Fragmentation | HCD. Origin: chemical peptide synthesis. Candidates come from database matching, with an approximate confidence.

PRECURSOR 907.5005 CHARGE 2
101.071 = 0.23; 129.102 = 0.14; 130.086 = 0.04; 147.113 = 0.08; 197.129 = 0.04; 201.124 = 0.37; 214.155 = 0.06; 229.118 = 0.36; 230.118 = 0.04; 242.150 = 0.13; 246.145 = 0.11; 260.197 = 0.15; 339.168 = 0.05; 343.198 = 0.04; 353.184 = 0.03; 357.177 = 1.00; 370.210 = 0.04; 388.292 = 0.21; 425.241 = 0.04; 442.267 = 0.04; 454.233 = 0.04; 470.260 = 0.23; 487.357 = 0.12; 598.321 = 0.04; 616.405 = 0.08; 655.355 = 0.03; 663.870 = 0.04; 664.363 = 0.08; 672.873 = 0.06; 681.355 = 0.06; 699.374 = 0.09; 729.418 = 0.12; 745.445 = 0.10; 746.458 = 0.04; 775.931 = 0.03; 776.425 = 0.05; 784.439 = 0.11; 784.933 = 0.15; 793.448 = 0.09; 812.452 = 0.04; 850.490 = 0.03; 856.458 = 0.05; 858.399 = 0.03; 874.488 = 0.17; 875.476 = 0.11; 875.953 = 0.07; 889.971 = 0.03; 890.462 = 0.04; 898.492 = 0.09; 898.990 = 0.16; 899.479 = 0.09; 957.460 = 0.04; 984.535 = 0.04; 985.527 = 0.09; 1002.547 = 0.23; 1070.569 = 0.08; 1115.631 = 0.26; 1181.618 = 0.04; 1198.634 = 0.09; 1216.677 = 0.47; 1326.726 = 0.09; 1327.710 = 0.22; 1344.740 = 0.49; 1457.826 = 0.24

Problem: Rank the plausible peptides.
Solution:
#1 DLQIQTLQEEEVKLK	0.99

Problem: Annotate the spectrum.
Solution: 357.177 is b3, 1344.740 is y11, 1216.677 is y10, 201.124 is a2, 229.118 is b2, 1115.631 is y9, 1457.826 is y12, 101.071 is imm(Q), 470.260 is b4, 1002.547 is y8, 1327.710 is y11-NH3, 388.292 is y3, 874.488 is y7, 898.990 is parent-NH3++, 784.933 is y13-NH3++, 260.197 is y2, 129.102 is y1-H2O, 242.150 is LQ internal, 729.418 is y12++, 487.357 is y4, 784.439 is y13-H2O++, 745.445 is y6, 793.448 is y13++, 898.492 is parent-H2O++, 985.527 is y8-NH3, 1326.726 is y11-H2O, 699.374 is b6, 147.113 is y1, 616.405 is y5, 664.363 is y11-NH3++, 681.355 is b6-H2O, 672.873 is y11++, 214.155 is LQ-CO internal, 339.168 is b3-H2O, 442.267 is a4, 984.535 is y8-H2O, 370.210 is QIQ internal, 343.198 is IQT internal, 598.321 is b5, 130.086 is y1-NH3, 663.870 is y11-H2O++, 812.452 is b7

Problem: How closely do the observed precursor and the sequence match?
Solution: From the calculated m/z, 907.4989, an error of +1.7 ppm follows.

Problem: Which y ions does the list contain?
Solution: y1, y2, y3, y4, y5, y6, y7, y8, y9, y10, y11, y12 and y13.

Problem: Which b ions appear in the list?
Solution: b2, b3, b4, b5, b6 and b7.

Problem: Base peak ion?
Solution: The peak at m/z 357.177 belongs to b3, i.e. the first 3 residues (DLQ), charge 1+.